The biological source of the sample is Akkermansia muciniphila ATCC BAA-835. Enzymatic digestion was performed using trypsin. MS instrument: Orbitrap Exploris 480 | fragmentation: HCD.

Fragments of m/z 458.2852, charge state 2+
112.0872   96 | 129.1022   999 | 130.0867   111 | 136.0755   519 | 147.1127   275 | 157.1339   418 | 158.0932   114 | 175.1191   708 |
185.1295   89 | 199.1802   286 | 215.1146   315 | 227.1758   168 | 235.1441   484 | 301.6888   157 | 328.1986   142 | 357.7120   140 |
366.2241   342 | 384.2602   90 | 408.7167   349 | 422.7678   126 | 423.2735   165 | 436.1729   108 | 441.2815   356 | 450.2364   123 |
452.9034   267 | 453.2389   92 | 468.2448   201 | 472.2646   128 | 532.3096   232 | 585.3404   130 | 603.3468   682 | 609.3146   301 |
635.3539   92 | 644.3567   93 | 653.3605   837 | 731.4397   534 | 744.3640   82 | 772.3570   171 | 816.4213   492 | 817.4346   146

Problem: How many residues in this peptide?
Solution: Its length is 9 residues.

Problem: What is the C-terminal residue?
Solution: Lysine, K.

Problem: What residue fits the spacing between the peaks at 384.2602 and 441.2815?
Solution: That is a gap of 57.0213, so it matches glycine (G) (residue mass 57.0215).

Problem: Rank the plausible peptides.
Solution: ALKAGSIQK - very high, 99%

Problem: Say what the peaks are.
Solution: 129.1022 -> y1-H2O+, 603.3468 -> y6+, 731.4397 -> y7+, 157.1339 -> a2+, 441.2815 -> b5+, 366.2241 -> y7++, 147.1127 -> y1+, 532.3096 -> y5+, 423.2735 -> b5-H2O+, 357.7120 -> y7-NH3++, 585.3404 -> y6-H2O+, 422.7678 -> y8++, 130.0867 -> y1-NH3+, 384.2602 -> b4+, 185.1295 -> b2+

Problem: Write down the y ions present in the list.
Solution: y1, y5, y6, y7 and y8.